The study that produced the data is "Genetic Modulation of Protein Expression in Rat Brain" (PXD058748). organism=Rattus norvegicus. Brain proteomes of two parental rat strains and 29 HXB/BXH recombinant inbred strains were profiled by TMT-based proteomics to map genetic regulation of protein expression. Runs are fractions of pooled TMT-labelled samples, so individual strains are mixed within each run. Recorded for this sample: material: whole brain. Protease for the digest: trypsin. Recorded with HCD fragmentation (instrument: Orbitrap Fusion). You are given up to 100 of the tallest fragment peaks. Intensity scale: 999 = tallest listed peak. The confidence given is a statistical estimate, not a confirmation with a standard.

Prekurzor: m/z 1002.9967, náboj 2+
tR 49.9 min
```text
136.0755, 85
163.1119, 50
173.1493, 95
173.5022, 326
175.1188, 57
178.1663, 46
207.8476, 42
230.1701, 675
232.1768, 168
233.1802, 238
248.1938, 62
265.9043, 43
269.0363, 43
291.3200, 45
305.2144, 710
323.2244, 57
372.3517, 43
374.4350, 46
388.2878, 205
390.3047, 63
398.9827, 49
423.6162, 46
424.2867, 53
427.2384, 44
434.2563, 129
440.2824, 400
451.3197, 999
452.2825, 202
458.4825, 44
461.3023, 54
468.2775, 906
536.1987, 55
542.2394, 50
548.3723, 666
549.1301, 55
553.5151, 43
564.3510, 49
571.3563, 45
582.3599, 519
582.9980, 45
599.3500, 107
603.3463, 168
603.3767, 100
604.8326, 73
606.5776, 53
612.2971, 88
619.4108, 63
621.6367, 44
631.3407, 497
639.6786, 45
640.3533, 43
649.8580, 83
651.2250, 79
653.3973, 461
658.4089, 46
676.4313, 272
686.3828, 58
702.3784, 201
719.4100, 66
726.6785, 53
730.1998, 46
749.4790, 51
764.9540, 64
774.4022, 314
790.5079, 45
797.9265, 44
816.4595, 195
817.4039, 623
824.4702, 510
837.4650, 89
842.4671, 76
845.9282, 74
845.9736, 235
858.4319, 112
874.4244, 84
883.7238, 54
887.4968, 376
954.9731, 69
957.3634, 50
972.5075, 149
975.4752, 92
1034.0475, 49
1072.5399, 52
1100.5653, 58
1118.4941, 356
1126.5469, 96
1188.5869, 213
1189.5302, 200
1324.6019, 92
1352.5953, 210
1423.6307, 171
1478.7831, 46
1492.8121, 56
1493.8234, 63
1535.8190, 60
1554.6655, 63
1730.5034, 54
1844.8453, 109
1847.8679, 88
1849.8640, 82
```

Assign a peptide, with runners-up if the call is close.
[+304.2071]-YYADGEDAYAMK[+304.2071] - 99%

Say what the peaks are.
[(451.3197, "y1"), (582.3599, "y2"), (653.3973, "y3"), (816.4595, "y4"), (887.4968, "y5"), (1188.5869, "y8"), (468.2775, "b1"), (631.3407, "b2"), (702.3784, "b3"), (817.4039, "b4"), (874.4244, "b5"), (1118.4941, "b7"), (1189.5302, "b8"), (1352.5953, "b9"), (1423.6307, "b10"), (1554.6655, "b11"), (564.3510, "y2-H2O"), (440.2824, "a1"), (603.3463, "a2"), (1324.6019, "a9"), (136.0755, "Imm-Y"), (305.2144, "cleaved tag")]

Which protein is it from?
N-alpha-acetyltransferase 11 (Naa11, Q4V8K3), residues 137 to 148; the same sequence is also encoded elsewhere (other genes: 3).